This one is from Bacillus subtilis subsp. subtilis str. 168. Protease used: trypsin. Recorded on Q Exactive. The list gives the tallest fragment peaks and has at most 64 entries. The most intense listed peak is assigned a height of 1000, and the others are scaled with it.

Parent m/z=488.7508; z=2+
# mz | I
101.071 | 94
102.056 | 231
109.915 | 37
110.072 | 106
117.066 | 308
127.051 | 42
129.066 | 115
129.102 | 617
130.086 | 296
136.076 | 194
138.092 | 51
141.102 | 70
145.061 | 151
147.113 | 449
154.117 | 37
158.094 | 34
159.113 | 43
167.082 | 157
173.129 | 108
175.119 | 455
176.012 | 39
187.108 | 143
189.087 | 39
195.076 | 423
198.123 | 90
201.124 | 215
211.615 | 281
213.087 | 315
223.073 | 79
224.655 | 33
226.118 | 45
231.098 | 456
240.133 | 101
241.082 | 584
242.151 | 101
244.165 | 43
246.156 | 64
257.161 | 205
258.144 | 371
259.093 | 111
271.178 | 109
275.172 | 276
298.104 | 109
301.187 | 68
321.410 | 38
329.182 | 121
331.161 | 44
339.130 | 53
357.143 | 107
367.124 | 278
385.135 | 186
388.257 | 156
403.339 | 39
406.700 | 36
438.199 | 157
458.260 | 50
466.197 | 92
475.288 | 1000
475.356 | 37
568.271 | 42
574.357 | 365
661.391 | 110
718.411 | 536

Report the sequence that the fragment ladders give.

A precursor at m/z 488.7508 with charge 2+ means a neutral mass of 975.487 Da.

Starting from water plus a proton (19.018), the y series reads from the C-terminus:
y1 147.113: +128.095 = K
y2 275.172: +128.059 = Q
y3 388.257: +113.085 = L/I
y4 475.288: +87.031 = S
y5 574.357: +99.069 = V
y6 661.391: +87.034 = S
y7 718.411: +57.020 = G
Difference between MH+ and the last y ion: 258.08 = possibly E + E

Together the steps give <gap 258.08>GSVSLQK, with each open stretch written as its mass. Any L could be I.

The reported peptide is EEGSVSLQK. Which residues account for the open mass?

- EE: calculated 258.085, observed 258.08
Whole peptide: calculated 975.487 Da, measured 975.487.

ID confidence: very strong
Peak assignments:
101.071  imm. Q
102.056  a1
117.066  internal GS-28
127.051  internal GS-18
129.102  y1-18
130.086  y1-17
145.061  internal GS
147.113  y1
159.113  internal SV-28
173.129  internal SL-28
187.108  internal SV
201.124  internal SL
231.098  a2
241.082  b2-18
242.151  internal LQ
257.161  y2-18
258.144  y2-17
259.093  b2
275.172  y2
298.104  b3-18
329.182  internal SLQ
331.161  internal GSVS
385.135  b4-18
388.257  y3
458.260  y4-17
475.288  y4
574.357  y5
661.391  y6
718.411  y7